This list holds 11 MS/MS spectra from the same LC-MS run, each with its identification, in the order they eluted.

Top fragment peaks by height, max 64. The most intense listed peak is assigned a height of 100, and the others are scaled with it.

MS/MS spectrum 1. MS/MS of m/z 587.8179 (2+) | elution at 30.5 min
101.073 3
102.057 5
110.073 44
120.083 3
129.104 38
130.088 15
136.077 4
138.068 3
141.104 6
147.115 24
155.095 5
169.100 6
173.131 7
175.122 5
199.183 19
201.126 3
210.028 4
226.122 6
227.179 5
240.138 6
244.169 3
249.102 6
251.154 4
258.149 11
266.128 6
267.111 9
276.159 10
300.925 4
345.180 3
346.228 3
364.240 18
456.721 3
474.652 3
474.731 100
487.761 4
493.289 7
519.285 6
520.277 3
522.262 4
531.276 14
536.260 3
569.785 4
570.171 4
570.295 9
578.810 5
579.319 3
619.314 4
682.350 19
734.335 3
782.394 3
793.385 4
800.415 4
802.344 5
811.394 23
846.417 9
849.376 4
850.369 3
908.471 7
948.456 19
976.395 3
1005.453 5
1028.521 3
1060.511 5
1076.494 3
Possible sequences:
1. LLHEYGSVEK: 99%
Theoretical neutral mass: 1173.6030 Da; Mass error: +15.5 ppm; Bonds covered: 7 of 9; Stretches of unproven order: G6-V8
Annotation: 102.057 -> Imm-E, 110.073 -> Imm-H, 129.104 -> y1-H2O, 130.088 -> y1-NH3, 136.077 -> Imm-Y, 147.115 -> y1, 199.183 -> a2, 227.179 -> b2, 249.102 -> internal HE-H2O, 251.154 -> internal LH, 258.149 -> y2-H2O, 267.111 -> internal HE, 276.159 -> y2, 346.228 -> b3-H2O, 364.240 -> b3, 474.731 -> y8++, 493.289 -> b4, 519.285 -> y5, 531.276 -> y9++, 578.810 -> prec-H2O++, 682.350 -> y6, 782.394 -> b7-H2O, 793.385 -> y7-H2O, 811.394 -> y7, 948.456 -> y8, 1028.521 -> b9

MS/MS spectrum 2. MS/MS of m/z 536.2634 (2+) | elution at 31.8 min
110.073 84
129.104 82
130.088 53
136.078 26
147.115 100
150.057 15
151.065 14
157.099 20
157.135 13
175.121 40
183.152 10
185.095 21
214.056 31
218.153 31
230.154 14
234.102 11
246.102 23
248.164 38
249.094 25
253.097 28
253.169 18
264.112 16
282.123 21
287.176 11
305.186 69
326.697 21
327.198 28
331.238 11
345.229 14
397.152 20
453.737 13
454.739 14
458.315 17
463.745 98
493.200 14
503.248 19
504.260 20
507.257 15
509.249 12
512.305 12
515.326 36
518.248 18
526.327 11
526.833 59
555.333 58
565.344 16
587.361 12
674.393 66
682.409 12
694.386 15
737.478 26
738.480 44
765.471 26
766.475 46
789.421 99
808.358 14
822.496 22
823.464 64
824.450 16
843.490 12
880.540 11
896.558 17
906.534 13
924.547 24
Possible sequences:
1. TM[+15.9949]EEYAIAK: 90%
Theoretical neutral mass: 1070.4954 Da; Mass error: +15.7 ppm; Bonds covered: 6 of 8; Stretches of unproven order: T1-M2, Y5-A6
Annotation: 129.104 -> y1-H2O, 130.088 -> y1-NH3, 136.078 -> Imm-Y, 147.115 -> y1, 185.095 -> b2-CH4SO, 218.153 -> y2, 249.094 -> b2, 331.238 -> y3, 504.260 -> prec-CH4SO++, 565.344 -> y5, 694.386 -> y6
Probable second peptide in the scan: LREGVPIGTK (2+, m/z 535.33): 248.164 -> y2, 305.186 -> y3, 515.326 -> y5, 555.333 -> b5, 765.471 -> b7, 822.496 -> b8

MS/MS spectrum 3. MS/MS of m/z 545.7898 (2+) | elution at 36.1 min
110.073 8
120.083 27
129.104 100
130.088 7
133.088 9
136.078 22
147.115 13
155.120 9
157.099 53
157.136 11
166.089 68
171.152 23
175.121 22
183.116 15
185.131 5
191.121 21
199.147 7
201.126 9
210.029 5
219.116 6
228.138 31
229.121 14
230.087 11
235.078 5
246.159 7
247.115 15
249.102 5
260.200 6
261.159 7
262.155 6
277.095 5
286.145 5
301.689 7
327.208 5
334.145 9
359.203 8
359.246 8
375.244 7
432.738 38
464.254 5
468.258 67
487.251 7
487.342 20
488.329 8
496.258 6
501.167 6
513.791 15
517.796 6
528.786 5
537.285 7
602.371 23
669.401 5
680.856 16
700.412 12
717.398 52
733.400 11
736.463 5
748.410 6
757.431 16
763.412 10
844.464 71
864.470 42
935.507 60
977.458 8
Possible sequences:
1. VM[+15.9949]SGPDIISR: 90%
Theoretical neutral mass: 1089.5488 Da; Mass error: +14.8 ppm; Bonds covered: 8 of 9; Stretches of unproven order: P5-D6
Annotation: 175.121 -> y1, 183.116 -> b2-CH4SO, 247.115 -> b2, 262.155 -> y2, 334.145 -> b3, 375.244 -> y3, 464.254 -> y9-CH4SO++, 487.251 -> y9-H2O++, 488.329 -> y4, 496.258 -> y9++, 513.791 -> prec-CH4SO++, 700.412 -> y6, 757.431 -> y7, 844.464 -> y8
Probable second peptide in the scan: GVAFDDKIAR (2+, m/z 546.30): 157.099 -> b2, 228.138 -> b3, 246.159 -> y2, 359.246 -> y3, 487.342 -> y4, 602.371 -> y5, 717.398 -> y6, 864.470 -> y7, 935.507 -> y8

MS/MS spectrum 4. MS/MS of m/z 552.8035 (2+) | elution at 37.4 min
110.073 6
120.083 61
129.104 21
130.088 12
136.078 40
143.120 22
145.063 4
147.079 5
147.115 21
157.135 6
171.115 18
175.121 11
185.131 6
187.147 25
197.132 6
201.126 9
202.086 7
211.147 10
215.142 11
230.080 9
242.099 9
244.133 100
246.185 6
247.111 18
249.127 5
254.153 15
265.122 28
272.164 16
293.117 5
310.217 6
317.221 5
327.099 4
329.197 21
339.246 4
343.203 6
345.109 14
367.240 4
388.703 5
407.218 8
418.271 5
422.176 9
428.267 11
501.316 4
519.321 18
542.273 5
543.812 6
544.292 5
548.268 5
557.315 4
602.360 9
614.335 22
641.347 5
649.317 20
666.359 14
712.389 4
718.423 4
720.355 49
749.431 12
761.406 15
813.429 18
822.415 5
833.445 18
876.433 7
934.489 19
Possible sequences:
1. ASLDSNIVSAK: 85%
2. something else: 15%
Theoretical neutral mass: 1103.5823 Da; Mass error: +9.2 ppm; Bonds covered: 3 of 10; Stretches of unproven order: A1-L3, S5-A10
Annotation: 130.088 -> y1-NH3, 147.115 -> y1, 201.126 -> y2-NH3, 254.153 -> b3-H2O, 272.164 -> b3, 544.292 -> prec-NH3++, 718.423 -> y7, 833.445 -> y8

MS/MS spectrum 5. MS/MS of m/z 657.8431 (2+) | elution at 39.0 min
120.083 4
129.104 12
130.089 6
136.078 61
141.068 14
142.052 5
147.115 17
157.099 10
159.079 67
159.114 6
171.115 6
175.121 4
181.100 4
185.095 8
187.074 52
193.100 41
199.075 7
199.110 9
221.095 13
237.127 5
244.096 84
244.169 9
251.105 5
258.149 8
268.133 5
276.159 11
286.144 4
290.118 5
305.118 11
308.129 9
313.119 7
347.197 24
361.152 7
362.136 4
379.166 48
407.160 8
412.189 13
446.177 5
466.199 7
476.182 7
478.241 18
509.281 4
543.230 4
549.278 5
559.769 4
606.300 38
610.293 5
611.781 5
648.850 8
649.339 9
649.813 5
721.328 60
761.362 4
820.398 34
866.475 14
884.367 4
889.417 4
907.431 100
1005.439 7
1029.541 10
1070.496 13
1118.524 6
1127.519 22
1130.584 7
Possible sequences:
1. SPTYGYITSTPK: 90%
Theoretical neutral mass: 1313.6503 Da; Mass error: +16.2 ppm; Bonds covered: 5 of 11; Stretches of unproven order: S1-P2, G5-T10
Annotation: 129.104 -> y1-H2O, 130.089 -> y1-NH3, 136.078 -> Imm-Y, 147.115 -> y1, 157.099 -> a2, 185.095 -> b2, 244.169 -> y2, 258.149 -> a3, 268.133 -> b3-H2O, 286.144 -> b3, 866.475 -> y8, 1029.541 -> y9, 1130.584 -> y10

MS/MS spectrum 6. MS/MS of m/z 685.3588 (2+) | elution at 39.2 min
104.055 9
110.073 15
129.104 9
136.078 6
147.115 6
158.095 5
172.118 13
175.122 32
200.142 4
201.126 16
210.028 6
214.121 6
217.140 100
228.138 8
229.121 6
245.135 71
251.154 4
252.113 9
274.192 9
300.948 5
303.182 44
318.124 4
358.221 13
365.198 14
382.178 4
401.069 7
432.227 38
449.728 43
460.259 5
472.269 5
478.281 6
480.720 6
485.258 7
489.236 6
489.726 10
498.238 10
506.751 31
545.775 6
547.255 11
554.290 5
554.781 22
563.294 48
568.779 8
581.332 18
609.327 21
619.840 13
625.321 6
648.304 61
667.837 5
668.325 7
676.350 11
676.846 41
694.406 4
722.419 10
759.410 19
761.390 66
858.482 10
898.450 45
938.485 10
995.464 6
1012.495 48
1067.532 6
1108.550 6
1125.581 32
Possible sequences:
1. MILNHLTDEQR: 99%
Theoretical neutral mass: 1368.6820 Da; Mass error: +15.4 ppm; Bonds covered: 10 of 10; Stretches of unproven order: none
Annotation: 104.055 -> Imm-M, 110.073 -> Imm-H, 158.095 -> y1-NH3, 175.122 -> y1, 200.142 -> internal LN-CO, 217.140 -> a2, 228.138 -> internal LN, 245.135 -> b2, 251.154 -> internal HL, 252.113 -> internal NH, 303.182 -> y2, 358.221 -> b3, 365.198 -> internal LNH, 432.227 -> y3, 449.728 -> y7++, 472.269 -> b4, 478.281 -> internal ILNH, 498.238 -> y8-NH3++, 506.751 -> y8++, 547.255 -> y4, 554.290 -> y9-H2O++, 554.781 -> y9-NH3++, 563.294 -> y9++, 581.332 -> a5, 609.327 -> b5, 619.840 -> y10++, 648.304 -> y5, 676.350 -> prec-H2O++, 676.846 -> prec-NH3++, 722.419 -> b6, 761.390 -> y6, 898.450 -> y7, 938.485 -> b8, 995.464 -> y8-NH3, 1012.495 -> y8, 1067.532 -> b9, 1108.550 -> y9-NH3, 1125.581 -> y9

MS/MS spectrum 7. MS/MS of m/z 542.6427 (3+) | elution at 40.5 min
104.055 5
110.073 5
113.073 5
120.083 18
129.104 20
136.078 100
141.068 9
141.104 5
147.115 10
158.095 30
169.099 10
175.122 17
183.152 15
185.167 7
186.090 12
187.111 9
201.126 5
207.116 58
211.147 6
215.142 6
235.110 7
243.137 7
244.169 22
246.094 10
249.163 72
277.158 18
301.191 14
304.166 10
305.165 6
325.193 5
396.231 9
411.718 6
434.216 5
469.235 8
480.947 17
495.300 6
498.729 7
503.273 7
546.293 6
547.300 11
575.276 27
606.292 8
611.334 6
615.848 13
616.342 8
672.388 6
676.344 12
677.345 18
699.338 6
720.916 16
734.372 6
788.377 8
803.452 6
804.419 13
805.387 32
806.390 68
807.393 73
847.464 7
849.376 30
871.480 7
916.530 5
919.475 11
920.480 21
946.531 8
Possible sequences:
1. NAPINAVVLKGEDASK: 90%
Theoretical neutral mass: 1624.8784 Da; Mass error: +17.1 ppm; Bonds covered: 7 of 15; Stretches of unproven order: N1-A2, N5-V7, K10-S15
Annotation: 129.104 -> y1-H2O, 147.115 -> y1, 158.095 -> a2, 186.090 -> b2, 396.231 -> b4, 480.947 -> y14+++, 615.848 -> y12++, 672.388 -> y13++, 720.916 -> y14++, 734.372 -> y7, 847.464 -> y8, 946.531 -> y9

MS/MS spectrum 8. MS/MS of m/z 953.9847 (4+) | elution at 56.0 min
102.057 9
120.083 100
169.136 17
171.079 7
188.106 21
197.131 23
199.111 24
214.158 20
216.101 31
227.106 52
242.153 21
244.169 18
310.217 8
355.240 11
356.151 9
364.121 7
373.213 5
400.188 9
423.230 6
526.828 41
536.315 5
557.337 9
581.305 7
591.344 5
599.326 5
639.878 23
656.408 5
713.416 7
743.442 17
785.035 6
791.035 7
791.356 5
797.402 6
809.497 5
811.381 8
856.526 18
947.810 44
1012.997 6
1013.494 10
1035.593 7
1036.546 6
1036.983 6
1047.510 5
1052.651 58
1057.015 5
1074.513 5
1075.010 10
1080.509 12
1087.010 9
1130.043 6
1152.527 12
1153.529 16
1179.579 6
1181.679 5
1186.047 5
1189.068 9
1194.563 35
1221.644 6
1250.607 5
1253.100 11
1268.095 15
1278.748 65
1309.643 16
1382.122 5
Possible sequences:
1. NTTTGDTLC[+57.0215]DEKHPVILESM[+15.9949]EFPEPVISVAIEPK: 90%
Theoretical neutral mass: 3811.8536 Da; Mass error: +14.7 ppm; Bonds covered: 12 of 33; Stretches of unproven order: N1-T2, T3-E18, S19-M20, P23-E24, P25-V26, A30-I31, P33-K34
Annotation: 102.057 -> Imm-E, 120.083 -> Imm-F, 169.136 -> internal PV-CO, 188.106 -> a2, 197.131 -> internal PV, 199.111 -> internal PE-CO, 216.101 -> b2, 227.106 -> internal PE, 244.169 -> y2, 310.217 -> internal PVI, 364.121 -> internal ESM[+15.9949], 373.213 -> y3, 400.188 -> b4-H2O, 423.230 -> internal PEPV, 526.828 -> y10++, 536.315 -> internal PEPVI, 557.337 -> y5, 639.878 -> y12++, 656.408 -> y6, 713.416 -> y13++, 743.442 -> y7, 856.526 -> y8, 1012.997 -> b18++, 1013.494 -> b18++ isotope, 1047.510 -> b19-H2O++, 1052.651 -> y10, 1130.043 -> b20++, 1186.047 -> b21-NH3++, 1194.563 -> b21++, 1268.095 -> b22++, 1278.748 -> y12

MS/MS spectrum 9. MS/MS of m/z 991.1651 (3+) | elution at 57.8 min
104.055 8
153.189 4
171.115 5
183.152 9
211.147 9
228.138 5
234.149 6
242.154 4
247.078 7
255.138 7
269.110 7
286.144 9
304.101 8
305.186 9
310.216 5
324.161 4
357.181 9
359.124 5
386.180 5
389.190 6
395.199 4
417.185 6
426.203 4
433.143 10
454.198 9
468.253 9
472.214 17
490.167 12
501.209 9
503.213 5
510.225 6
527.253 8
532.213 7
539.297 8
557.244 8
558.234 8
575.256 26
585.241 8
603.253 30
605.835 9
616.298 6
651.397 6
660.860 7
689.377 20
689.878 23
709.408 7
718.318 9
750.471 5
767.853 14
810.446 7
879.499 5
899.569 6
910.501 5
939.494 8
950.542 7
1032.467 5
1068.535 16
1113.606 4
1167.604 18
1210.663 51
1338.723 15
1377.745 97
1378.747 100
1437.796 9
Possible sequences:
1. MHYAITNSGGMSANVVQPYAEVSYLIR: 90%
Theoretical neutral mass: 2970.4368 Da; Mass error: +12.3 ppm; Bonds covered: 12 of 26; Stretches of unproven order: M1-H2, Y3-A4, T6-G10, M11-N14, E21-V22, S23-R27
Annotation: 104.055 -> Imm-M, 269.110 -> b2, 389.190 -> internal QPY, 503.213 -> b4, 605.835 -> y10++, 616.298 -> b5, 651.397 -> y5, 660.860 -> y11-H2O++, 718.318 -> b14++, 767.853 -> b15++, 879.499 -> y7, 950.542 -> y8, 1032.467 -> b10, 1113.606 -> y9, 1210.663 -> y10, 1338.723 -> y11, 1437.796 -> y12

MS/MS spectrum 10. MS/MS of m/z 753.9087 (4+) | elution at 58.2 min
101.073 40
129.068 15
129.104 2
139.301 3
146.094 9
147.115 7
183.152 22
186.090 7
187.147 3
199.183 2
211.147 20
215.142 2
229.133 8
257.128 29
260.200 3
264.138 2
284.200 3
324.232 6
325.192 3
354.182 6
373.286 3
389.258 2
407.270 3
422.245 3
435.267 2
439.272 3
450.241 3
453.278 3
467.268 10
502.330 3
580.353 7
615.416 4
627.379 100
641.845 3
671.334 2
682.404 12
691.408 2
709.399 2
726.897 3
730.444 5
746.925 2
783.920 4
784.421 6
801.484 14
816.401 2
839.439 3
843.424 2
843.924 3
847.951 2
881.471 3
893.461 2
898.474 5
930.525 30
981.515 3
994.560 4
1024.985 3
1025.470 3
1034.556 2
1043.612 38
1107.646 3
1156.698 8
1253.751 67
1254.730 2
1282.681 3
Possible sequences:
1. QYGGKDALLSALTQNGITSIDAYKDTLR: 90%
Theoretical neutral mass: 3011.5564 Da; Mass error: +16.4 ppm; Bonds covered: 7 of 27; Stretches of unproven order: Q1-L12, G16-I17, T18-I20, D21-D25, T26-R28
Annotation: 101.073 -> a1, 264.138 -> a2, 389.258 -> y3, 641.845 -> y11++, 726.897 -> y13++, 783.920 -> y14++, 784.421 -> y14++ isotope, 816.401 -> b8-NH3, 839.439 -> y15-NH3++, 847.951 -> y15++, 898.474 -> y16++, 981.515 -> y8, 1282.681 -> y11

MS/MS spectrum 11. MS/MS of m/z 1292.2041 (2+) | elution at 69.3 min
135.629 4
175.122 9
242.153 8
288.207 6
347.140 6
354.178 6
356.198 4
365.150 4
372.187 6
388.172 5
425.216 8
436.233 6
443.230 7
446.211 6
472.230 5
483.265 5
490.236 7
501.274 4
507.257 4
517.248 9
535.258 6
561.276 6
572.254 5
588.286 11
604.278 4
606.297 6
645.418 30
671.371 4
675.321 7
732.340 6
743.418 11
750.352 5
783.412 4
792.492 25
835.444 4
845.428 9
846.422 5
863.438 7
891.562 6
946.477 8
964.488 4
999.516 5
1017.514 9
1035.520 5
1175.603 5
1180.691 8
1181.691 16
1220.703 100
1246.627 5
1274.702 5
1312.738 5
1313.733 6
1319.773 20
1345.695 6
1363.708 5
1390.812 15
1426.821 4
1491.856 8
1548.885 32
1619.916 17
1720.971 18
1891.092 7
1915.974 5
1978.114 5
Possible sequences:
1. YGGSVAASGLTAGTAVPTMVFPFILR: 98%
Theoretical neutral mass: 2582.3567 Da; Mass error: +14.3 ppm; Bonds covered: 17 of 25; Stretches of unproven order: Y1-S4, V5-A6, P17-M19, P22-I24
Annotation: 175.122 -> y1, 242.153 -> internal VAA, 288.207 -> y2, 347.140 -> b4-H2O, 365.150 -> b4, 446.211 -> b5-H2O, 517.248 -> b6-H2O, 535.258 -> b6, 588.286 -> b7-H2O, 606.297 -> b7, 645.418 -> y5, 675.321 -> b8-H2O, 732.340 -> b9-H2O, 750.352 -> b9, 792.492 -> y6, 835.444 -> a10, 845.428 -> b10-H2O, 863.438 -> b10, 891.562 -> y7, 946.477 -> b11-H2O, 964.488 -> b11, 1017.514 -> b12-H2O, 1035.520 -> b12, 1220.703 -> y10, 1246.627 -> b15-H2O, 1319.773 -> y11, 1345.695 -> b16-H2O, 1363.708 -> b16, 1390.812 -> y12, 1491.856 -> y13, 1548.885 -> y14, 1619.916 -> y15, 1720.971 -> y16, 1891.092 -> y18, 1978.114 -> y19

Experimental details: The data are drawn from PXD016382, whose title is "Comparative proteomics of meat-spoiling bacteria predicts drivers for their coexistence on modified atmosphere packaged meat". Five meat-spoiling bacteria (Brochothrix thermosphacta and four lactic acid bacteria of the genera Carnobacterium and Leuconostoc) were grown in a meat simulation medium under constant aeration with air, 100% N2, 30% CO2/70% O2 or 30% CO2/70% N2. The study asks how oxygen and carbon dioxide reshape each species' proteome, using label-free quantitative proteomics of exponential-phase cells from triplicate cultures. Proteins were subjected to digestion with trypsin. Run on Q Exactive HF-X, fragmented with HCD.